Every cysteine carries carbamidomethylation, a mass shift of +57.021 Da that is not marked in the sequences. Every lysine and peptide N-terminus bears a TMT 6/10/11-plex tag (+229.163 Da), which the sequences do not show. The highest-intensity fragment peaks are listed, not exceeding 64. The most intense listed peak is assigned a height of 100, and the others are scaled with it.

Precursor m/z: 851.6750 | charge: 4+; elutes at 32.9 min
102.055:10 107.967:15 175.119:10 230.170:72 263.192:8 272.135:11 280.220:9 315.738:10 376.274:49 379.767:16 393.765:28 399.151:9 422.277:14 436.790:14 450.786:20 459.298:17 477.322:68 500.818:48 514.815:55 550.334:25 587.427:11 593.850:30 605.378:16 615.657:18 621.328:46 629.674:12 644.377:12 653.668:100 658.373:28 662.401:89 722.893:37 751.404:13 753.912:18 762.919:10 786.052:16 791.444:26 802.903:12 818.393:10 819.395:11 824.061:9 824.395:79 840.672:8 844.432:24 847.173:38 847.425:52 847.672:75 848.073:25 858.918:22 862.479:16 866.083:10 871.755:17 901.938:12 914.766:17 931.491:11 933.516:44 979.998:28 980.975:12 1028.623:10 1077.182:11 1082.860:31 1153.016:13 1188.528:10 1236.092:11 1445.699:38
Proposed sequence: KAQGGQASEEGADRN(deam)GGPGEDAAEGQTK (0.98)
Chemical formula: C130[13C]12H230N39[15N]3O54 | Monoisotopic mass: 3402.6856 Da | Precursor mass error: -4.3 ppm | Bonds covered: 20 of 27 | Protein match: Cell growth-regulating nucleolar protein (Lyar, Q08288) | Measured neutral mass: 3402.671 Da | Residues the ladder does not order: A2-Q3, A12-D13, R14-N15, G16-E20
Assigned peaks:
102.055 → immonium E
230.170 → cleaved tag
272.135 → int DR
376.274 → y1
393.765 → b3(2+)
399.151 → int PGED
422.277 → b4(2+)
450.786 → b5(2+)
477.322 → y2
514.815 → b6(2+)
550.334 → b7(2+)
587.427 → b1
593.850 → b8(2+)
605.378 → y3
653.668 → b15(3+)
658.373 → b9(2+)
662.401 → y4
722.893 → b10(2+)
751.404 → b11(2+)
786.052 → b20(3+)
791.444 → y5
824.395 → b21(3+)
844.432 → b13(2+)
847.173 → precursor-18(4+)
847.425 → precursor-17(4+)
847.672 → precursor-17(4+)+i
848.073 → b22(3+)
858.918 → y15(2+)
862.479 → y6
871.755 → b23(3+)
914.766 → b24(3+)
933.516 → y7
979.998 → b15(2+)
1028.623 → b6
1153.016 → y21(2+)
1188.528 → y22(2+)
1236.092 → b21(2+)
1445.699 → y13

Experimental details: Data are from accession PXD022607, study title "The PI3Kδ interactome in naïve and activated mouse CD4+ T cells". The sample is from Mus musculus. Conditions of this sample: material: CD4+ T cell blasts; extract: streptavidin affinity purification; mixed: p110δ-AviTag vs control pull-down, unstimulated vs TCR-stimulated. Protease used: trypsin. Acquisition: HCD on Q Exactive Plus.